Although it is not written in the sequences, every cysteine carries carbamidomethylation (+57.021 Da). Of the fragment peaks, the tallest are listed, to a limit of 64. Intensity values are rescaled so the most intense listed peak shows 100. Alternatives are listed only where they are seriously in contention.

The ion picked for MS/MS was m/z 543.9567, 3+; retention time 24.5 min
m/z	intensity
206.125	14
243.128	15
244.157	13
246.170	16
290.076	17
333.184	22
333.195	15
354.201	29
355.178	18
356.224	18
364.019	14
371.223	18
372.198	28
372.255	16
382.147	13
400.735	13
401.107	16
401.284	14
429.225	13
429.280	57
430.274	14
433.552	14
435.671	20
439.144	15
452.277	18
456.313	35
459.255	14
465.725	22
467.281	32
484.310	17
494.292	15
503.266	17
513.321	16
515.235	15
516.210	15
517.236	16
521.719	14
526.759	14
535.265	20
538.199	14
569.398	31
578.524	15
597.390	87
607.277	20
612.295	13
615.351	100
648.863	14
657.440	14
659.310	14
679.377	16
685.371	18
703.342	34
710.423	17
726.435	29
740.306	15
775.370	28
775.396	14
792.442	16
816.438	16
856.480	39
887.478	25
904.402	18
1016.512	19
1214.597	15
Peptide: KELLLEECWGKPK
Probability: 0.99
PTMs: only the fixed ones
Chemical formula: C74H120N18O21S
Theoretical neutral mass: 1628.8596 Da
Error: -7.0 ppm
Share of listed intensity explained: 37%
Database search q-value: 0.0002
Neutral mass: 1628.848 Da
Order not shown by the fragments: K1-L3, K11-K13
Fragment assignments: b3-17 at 354.201, b3 at 371.223, internal WGK at 372.198, y3 at 372.255, y4 at 429.280, a4 at 456.313, b4-17 at 467.281, b4 at 484.310, y8^2+ at 517.236, a5 at 569.398, b5 at 597.390, y5 at 615.351, b6 at 726.435, y6 at 775.396

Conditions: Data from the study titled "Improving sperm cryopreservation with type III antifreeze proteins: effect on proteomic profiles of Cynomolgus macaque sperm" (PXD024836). Sample conditions: organism: Macaca fascicularis; material: sperm. The peptides come from proteins digested with trypsin. MS/MS acquired on timsTOF Pro.